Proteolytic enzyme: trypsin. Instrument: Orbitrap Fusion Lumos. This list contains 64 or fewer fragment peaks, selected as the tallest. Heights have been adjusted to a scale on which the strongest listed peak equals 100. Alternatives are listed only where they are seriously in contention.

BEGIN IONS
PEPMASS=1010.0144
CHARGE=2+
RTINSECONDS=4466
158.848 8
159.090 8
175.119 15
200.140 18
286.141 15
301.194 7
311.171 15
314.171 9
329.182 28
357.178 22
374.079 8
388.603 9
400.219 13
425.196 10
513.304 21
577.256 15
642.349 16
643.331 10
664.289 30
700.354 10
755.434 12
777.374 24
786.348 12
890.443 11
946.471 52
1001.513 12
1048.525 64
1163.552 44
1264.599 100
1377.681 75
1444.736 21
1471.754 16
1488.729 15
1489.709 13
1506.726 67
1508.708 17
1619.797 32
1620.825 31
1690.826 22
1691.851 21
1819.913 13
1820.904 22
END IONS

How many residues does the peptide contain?
Peptide length = 19 residues.

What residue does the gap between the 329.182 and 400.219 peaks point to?
Peak-to-peak difference 71.037; matches alanine (A), residue mass 71.037.

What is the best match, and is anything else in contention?
AKEALELTDTGLLSGSEER
Match probability: 0.99

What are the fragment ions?
y1 = 175.119, b2 = 200.140, b3-H2O = 311.171, internal-EAL = 314.171, b3 = 329.182, b4 = 400.219, b5 = 513.304, y5 = 577.256, b6 = 642.349, y6 = 664.289, b7 = 755.434, y7 = 777.374, y8 = 890.443, p-NH3^2+ = 1001.513, y10 = 1048.525, y11 = 1163.552, y12 = 1264.599, y13 = 1377.681, y14-H2O = 1488.729, y14-NH3 = 1489.709, y14 = 1506.726, y15 = 1619.797, y16 = 1690.826, y17 = 1819.913, y17 isotope = 1820.904

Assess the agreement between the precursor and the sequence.
Expected m/z 1010.0157; deviation -1.3 ppm.